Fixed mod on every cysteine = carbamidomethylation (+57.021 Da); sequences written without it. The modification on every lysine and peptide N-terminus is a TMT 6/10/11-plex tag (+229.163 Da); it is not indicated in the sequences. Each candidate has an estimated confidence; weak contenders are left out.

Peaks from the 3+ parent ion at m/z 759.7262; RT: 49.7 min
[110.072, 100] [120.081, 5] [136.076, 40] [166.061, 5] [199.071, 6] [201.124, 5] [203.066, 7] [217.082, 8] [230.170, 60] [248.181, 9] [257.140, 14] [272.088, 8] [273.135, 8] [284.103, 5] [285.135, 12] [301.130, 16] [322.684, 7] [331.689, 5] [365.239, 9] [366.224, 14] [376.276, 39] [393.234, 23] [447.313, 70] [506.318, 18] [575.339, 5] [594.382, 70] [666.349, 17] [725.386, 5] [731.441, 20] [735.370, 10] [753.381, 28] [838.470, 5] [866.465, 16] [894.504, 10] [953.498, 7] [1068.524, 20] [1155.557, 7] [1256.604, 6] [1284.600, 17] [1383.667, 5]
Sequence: YLCSLSDSEVYHFAK
Match confidence: very high, 99%
Mods: only the fixed ones; Elemental formula: C98[13C]8H159N21[15N]2O30S; Error: +0.6 ppm; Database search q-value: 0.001; Source protein: Pyridoxal 5'-phosphate synthase subunit Pdx1 (pdx1, C6KT50); Position in protein: 175-189; Taxon: Plasmodium falciparum; Order not fixed by the main ion series: none
Marked peaks:
376.276 → y1
447.313 → y2
594.382 → y3
731.441 → y4
366.224 → y4 2+
894.504 → y5
393.234 → b1
506.318 → b2
666.349 → b3
753.381 → b4
866.465 → b5
953.498 → b6
1068.524 → b7
1155.557 → b8
1284.600 → b9
1383.667 → b10
735.370 → b4-H2O
365.239 → a1
725.386 → a4
838.470 → a5
1256.604 → a9
199.071 → SE-H2O internal
201.124 → SL internal
203.066 → SD internal
217.082 → SE internal
257.140 → HF-CO internal
273.135 → YH-CO internal
285.135 → HF internal
301.130 → YH internal
110.072 → immonium H
120.081 → immonium F
136.076 → immonium Y
230.170 → tag ion

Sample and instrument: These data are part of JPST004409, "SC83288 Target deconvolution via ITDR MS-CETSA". Sample: Plasmodium falciparum. Live parasite cells treated with SC83288 dose series or DMSO, heat challenged, soluble proteins digested, TMT labelled (DMSO TMT131, highest dose TMT126), pooled, high-pH reversed-phase fractionated into 20 fractions, analysed on Q Exactive. The sample: run type: fraction series; material: live cells; treatment: SC83288 dose series and vehicle (DMSO); thermal challenge temperature: 37 °C; TMT channels: 10-point SC83288 concentration range and DMSO; fraction: 8. The protease here was trypsin. The instrument was Q Exactive, and the fragmentation method was HCD.